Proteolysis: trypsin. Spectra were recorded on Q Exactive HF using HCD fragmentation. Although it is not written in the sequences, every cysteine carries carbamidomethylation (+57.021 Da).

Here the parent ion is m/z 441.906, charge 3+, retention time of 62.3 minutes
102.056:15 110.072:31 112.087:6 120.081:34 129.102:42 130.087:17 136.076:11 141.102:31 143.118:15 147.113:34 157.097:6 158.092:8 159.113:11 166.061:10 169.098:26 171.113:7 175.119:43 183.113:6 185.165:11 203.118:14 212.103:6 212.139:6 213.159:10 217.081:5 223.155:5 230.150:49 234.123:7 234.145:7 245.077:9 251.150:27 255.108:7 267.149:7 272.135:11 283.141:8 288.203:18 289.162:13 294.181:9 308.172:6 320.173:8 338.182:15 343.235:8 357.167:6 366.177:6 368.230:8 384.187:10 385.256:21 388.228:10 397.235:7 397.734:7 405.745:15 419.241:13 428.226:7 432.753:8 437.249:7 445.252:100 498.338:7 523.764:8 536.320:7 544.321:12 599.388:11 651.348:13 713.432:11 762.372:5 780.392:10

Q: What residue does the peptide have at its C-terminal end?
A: Arginine, i.e. R.

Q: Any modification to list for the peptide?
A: None to report.

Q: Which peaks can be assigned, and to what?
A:
mz,ion
175.119,y1+
289.162,y2+
388.228,y3+
445.252,y4+
544.321,y5+
251.150,b2+
338.182,b3+
437.249,b4+
536.320,b5+
651.348,b6+
780.392,b7+
158.092,y1-NH3+
272.135,y2-NH3+
428.226,y4-NH3+
320.173,b3-H2O+
419.241,b4-H2O+
762.372,b7-H2O+
223.155,a2+
102.056,imm E
110.072,imm H
112.087,imm R-NH3

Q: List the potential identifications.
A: IHSVVDEVGVNR 0.99

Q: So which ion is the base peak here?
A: That's y4+ at m/z 445.252, in other words the last 4 residues (GVNR), charge 1+.